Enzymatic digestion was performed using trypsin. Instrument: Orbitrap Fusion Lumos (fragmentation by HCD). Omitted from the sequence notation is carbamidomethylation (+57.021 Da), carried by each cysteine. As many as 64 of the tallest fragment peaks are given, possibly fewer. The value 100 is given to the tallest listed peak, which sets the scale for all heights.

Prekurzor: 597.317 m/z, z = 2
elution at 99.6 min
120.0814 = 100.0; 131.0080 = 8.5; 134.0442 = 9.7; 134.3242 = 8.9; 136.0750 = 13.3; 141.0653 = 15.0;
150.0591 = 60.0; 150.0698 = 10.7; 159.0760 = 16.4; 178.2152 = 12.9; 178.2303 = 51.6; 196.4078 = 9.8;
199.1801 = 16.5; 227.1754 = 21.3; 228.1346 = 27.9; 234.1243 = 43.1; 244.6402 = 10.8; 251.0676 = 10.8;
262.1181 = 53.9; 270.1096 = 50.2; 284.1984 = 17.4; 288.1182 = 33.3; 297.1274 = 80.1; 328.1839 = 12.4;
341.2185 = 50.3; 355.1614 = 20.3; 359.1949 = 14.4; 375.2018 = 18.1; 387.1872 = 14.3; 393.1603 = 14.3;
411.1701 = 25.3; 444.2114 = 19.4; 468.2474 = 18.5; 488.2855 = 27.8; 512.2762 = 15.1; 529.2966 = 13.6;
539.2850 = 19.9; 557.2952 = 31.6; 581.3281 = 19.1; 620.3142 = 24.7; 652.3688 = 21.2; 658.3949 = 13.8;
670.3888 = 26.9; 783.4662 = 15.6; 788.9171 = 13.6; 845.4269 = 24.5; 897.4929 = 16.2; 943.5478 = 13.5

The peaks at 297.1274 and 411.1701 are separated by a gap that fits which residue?
The match is asparagine (N): gap 114.0427, residue mass 114.0429.

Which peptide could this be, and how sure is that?
ASEVGLLLNFM
Probability correct: 0.99

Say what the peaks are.
150.0591,y1
297.1274,y2
411.1701,y3
159.0760,b2
288.1182,b3
387.1872,b4
444.2114,b5
557.2952,b6
670.3888,b7
783.4662,b8
897.4929,b9
393.1603,y3-H2O
620.3142,y5-NH3
141.0653,b2-H2O
270.1096,b3-H2O
539.2850,b6-H2O
652.3688,b7-H2O
359.1949,a4
529.2966,a6
199.1801,internal-LL-CO
227.1754,internal-LL
228.1346,internal-LN
234.1243,internal-NF-CO
262.1181,internal-NF
284.1984,internal-GLL
341.2185,internal-LLN
375.2018,internal-LNF
488.2855,internal-LLNF
120.0814,immonium F

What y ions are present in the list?
y1, y2 and y3.

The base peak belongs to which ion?
The peak at m/z 120.0814 belongs to immonium F, i.e. the immonium ion of phenylalanine.

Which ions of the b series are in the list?
b2, b3, b4, b5, b6, b7, b8 and b9.